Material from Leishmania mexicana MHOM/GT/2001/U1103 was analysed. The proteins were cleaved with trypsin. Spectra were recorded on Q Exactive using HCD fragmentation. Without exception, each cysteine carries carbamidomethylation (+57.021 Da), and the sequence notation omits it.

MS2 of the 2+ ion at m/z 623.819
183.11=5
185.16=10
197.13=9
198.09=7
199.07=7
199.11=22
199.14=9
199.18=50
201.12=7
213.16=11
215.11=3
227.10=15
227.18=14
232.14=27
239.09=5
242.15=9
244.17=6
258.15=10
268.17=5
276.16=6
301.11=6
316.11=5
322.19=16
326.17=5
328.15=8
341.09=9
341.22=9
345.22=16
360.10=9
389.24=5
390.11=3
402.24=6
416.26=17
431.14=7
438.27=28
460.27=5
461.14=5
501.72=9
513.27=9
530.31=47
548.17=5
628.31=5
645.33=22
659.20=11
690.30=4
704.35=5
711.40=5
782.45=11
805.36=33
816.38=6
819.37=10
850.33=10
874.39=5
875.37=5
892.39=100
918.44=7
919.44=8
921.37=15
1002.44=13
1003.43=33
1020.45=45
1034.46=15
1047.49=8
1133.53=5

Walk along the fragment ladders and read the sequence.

The 2+ precursor ion, m/z 623.819, has neutral mass 1245.623 Da.

y series, C-terminal residue first, counted from water plus a proton (19.018):
y2 232.14: +213.12 = a gap that could be G + R, or N + V
y3 345.22: +113.08 = L/I
y4 416.26: +71.04 = A
y5 530.31: +114.05 = N
y6 645.33: +115.02 = D
y7 805.36: +160.03 = C(+57.02)
y8 892.39: +87.03 = S
y9 1020.45: +128.06 = Q
y10 1133.53: +113.08 = L/I
Intact peptide (MH+) less the final y ion: 113.10 = L/I

Result: LLQSCDNAL[gap 213.12], incomplete where a mass is shown. L = Leu or Ile.

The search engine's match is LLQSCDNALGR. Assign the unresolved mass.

GR accounts for the 213.12 gap (calc. 213.123).
Calculated mass 1245.614 Da; observed 1245.623 Da.

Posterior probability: 90%
Interpreted peaks: y2 232.14, y3 345.22, y4 416.26, y5 530.31, y6 645.33, y7 805.36, y8 892.39, y9 1020.45, y10 1133.53, b2 227.18, y2-NH3 215.11, y5-NH3 513.27, y6-NH3 628.31, y8-H2O 874.39, y8-NH3 875.37, y9-H2O 1002.44, y9-NH3 1003.43, y9-H2O++ 501.72, a2 199.18, internal-LQ 242.15, internal-DNA 301.11, internal-CDN 390.11, internal-CDNA 461.14